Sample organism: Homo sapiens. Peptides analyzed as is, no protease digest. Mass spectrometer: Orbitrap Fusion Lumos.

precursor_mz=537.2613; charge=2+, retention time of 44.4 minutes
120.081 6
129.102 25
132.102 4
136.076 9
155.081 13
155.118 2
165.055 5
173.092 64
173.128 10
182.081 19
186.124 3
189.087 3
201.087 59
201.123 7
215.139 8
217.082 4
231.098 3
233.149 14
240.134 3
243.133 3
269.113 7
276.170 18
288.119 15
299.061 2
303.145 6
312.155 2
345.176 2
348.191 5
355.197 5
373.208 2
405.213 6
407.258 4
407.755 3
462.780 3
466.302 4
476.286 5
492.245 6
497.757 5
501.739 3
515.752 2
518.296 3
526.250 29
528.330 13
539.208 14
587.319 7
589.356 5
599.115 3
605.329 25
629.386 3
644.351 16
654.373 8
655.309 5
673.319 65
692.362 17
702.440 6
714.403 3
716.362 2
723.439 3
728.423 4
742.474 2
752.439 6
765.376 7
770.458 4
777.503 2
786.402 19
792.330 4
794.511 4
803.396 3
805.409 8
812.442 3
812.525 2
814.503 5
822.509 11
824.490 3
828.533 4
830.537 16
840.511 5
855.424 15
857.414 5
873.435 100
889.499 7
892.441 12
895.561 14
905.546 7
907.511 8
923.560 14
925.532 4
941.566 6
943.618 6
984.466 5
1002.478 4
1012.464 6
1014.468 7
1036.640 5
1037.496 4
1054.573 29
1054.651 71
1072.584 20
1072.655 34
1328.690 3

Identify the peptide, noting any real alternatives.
{"AESLFKESY": "firm"}

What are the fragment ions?
120.081 -> imm. F, 136.076 -> imm. Y, 173.092 -> a2, 173.128 -> internal SL-CO, 182.081 -> y1, 189.087 -> internal ES-CO, 201.087 -> b2, 201.123 -> internal SL, 217.082 -> internal ES, 269.113 -> y2, 276.170 -> internal FK, 288.119 -> b3, 345.176 -> internal KES, 348.191 -> internal SLF, 405.213 -> internal FKE, 476.286 -> internal SLFK, 492.245 -> internal FKES, 501.739 -> y8++, 518.296 -> internal LFKE, 526.250 -> y4, 655.309 -> y5-H2O, 673.319 -> y5, 786.402 -> y6, 805.409 -> b7, 855.424 -> y7-H2O, 873.435 -> y7, 892.441 -> b8, 984.466 -> y8-H2O, 1002.478 -> y8

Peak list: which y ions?
y1, y2, y4, y5, y6, y7 and y8.

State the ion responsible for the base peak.
The signal at m/z 873.435 is annotated y7: the last 7 residues (SLFKESY), charge 1+.